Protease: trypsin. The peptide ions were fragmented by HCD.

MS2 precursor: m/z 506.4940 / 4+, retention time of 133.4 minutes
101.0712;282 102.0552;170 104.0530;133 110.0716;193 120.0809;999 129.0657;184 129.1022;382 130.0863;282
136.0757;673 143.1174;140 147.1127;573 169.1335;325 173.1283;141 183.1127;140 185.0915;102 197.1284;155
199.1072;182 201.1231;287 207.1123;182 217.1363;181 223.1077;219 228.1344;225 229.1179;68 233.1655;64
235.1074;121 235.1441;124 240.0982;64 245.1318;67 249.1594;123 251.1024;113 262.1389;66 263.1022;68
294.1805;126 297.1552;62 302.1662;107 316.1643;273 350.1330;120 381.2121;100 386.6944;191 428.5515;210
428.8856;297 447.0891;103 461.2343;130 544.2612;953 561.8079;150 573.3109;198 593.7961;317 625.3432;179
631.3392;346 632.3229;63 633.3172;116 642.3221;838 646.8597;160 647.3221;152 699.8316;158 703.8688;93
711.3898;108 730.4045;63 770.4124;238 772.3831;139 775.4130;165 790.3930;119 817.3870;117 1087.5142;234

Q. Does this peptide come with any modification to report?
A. No reportable modification.

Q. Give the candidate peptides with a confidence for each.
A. GAVYSFDPVGSYQRDSFK - high

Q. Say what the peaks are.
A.
m/z 147.11: y1
m/z 294.18: y2
m/z 381.21: y3
m/z 1087.51: y9
m/z 544.26: y9²⁺
m/z 593.80: y10²⁺
m/z 642.32: y11²⁺
m/z 428.55: y11³⁺
m/z 699.83: y12²⁺
m/z 129.07: b2
m/z 228.13: b3
m/z 129.10: y1-H2O
m/z 130.09: y1-NH3
m/z 633.32: y11-H2O²⁺
m/z 101.07: a2
m/z 169.13: internal PV-CO
m/z 197.13: internal PV
m/z 207.11: internal SF-CO
m/z 223.11: internal YS-CO
m/z 235.11: internal SF
m/z 251.10: internal YS
m/z 263.10: internal FD
m/z 350.13: internal SFD
m/z 120.08: imm. F
m/z 136.08: imm. Y
m/z 428.89: y11³⁺ isotope
Another precursor seems to contribute: EMRILM[Oxidation]VGLDAAGK/3 at m/z 507.27, with y5 461.23, y7 631.34, y8 730.40, b6 790.39